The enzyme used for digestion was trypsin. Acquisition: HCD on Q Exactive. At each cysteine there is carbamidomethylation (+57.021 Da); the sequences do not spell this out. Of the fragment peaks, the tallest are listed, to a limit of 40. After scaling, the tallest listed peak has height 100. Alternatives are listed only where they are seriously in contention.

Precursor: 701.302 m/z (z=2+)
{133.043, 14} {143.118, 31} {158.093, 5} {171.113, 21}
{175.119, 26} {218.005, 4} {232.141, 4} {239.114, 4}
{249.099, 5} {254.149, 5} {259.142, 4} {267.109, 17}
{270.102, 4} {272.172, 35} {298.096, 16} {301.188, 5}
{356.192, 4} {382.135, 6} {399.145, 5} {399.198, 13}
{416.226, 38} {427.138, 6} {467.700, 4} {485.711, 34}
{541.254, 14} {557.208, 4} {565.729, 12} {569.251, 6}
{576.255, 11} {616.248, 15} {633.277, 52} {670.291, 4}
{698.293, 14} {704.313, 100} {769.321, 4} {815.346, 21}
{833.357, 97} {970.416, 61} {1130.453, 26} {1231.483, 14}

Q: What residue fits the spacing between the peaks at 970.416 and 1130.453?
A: The gap equals 160.037 and corresponds to cysteine (C) with carbamidomethylation, which has a residue mass of 160.031.

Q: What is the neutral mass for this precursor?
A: 1400.589 Da. Working: subtract the proton mass 1.00728 from the m/z, then multiply by 2.

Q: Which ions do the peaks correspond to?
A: 133.04 immonium C(cam), 143.12 a2, 158.09 y1-NH3, 171.11 b2, 175.12 y1, 232.14 y2, 239.11 int HE-CO, 249.10 int HE-H2O, 254.15 b3-H2O, 267.11 int HE, 270.10 int CH-CO, 298.10 int CH, 399.15 int TCH, 399.20 y4-NH3, 416.23 y4, 427.14 int CHE, 485.71 y9²⁺, 541.25 a5, 557.21 y10-NH3²⁺, 565.73 y10²⁺, 569.25 b5, 576.26 y5, 616.25 y11²⁺, 633.28 y6, 698.29 b6, 704.31 y7, 769.32 b7, 815.35 y8-H2O, 833.36 y8, 970.42 y9, 1130.45 y10, 1231.48 y11

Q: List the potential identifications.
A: GLTCHEAGCPSGR (prob. 0.99)